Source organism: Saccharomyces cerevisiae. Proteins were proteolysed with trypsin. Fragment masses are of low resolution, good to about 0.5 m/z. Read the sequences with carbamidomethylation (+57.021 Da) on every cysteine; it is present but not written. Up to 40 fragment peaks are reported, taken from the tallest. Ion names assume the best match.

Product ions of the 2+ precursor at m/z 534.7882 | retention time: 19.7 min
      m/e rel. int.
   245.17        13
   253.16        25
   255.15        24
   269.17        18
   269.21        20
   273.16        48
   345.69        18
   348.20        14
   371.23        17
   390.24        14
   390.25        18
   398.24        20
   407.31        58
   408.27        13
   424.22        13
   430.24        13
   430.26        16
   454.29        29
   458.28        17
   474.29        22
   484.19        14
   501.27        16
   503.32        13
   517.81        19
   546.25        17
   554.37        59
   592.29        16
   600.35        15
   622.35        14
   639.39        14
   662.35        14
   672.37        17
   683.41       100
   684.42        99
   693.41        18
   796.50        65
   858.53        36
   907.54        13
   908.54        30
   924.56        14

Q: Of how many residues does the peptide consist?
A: Length: 9 residues.

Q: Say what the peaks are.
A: y3 407.31; y4 554.37; y5 683.41; y6 796.50; y7 924.56; b3 273.16; b6 662.35; y3-NH3 390.25; y7-NH3 907.54; b3-H2O 255.15; a3 245.17; y3 isotope 408.27

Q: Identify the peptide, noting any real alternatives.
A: SGQIEFFLK
Chance of being right: 99%
Other candidates: n/a

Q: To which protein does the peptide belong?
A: Uncharacterized protein YJL132W (YJL132W, P47014), residues 620 to 628.

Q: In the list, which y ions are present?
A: y3, y4, y5, y6 and y7.

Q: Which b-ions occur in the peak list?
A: b3 and b6.